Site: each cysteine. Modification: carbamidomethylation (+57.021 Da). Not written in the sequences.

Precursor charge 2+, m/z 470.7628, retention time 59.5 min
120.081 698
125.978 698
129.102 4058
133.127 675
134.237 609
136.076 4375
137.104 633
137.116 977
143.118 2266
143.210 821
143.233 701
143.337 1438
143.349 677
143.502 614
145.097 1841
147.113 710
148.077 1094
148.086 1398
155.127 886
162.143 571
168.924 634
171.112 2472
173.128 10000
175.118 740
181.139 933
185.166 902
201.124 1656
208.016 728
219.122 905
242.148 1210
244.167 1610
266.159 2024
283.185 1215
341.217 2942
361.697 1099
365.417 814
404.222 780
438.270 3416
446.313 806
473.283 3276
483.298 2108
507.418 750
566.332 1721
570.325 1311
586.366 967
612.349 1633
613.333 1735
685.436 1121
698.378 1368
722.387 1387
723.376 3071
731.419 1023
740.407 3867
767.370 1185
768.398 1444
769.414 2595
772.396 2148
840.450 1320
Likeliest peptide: SLQESLQK(+8)
Probability: 99%
Other contenders: none
Chemical formula: C33[13C]6H69N9[15N]2O15
Mass error: -0.7 ppm
Intensity explained: 33%
Source protein: Rho-associated protein kinase 1 (ROCK1, Q13464)
Protein's organism: Homo sapiens
Precursor neutral mass: 939.511 Da
Ion assignments: 137.116 y1-H2O, 155.127 y1, 173.128 a2, 201.124 b2, 266.159 y2-NH3, 283.185 y2, 361.697 y6-H2O++, 483.298 y4, 612.349 y5, 722.387 y6-H2O, 723.376 y6-NH3, 740.407 y6, 768.398 b7-H2O

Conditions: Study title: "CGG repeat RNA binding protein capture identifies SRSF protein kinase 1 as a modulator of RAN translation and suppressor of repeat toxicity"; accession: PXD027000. Sample: Homo sapiens. The sample: strain: HEK293T; material: cells; extract: FLAG pull-down of PP7-tagged RNA. Peptides were generated by digestion with trypsin. MS instrument: Orbitrap Fusion | fragmentation: HCD.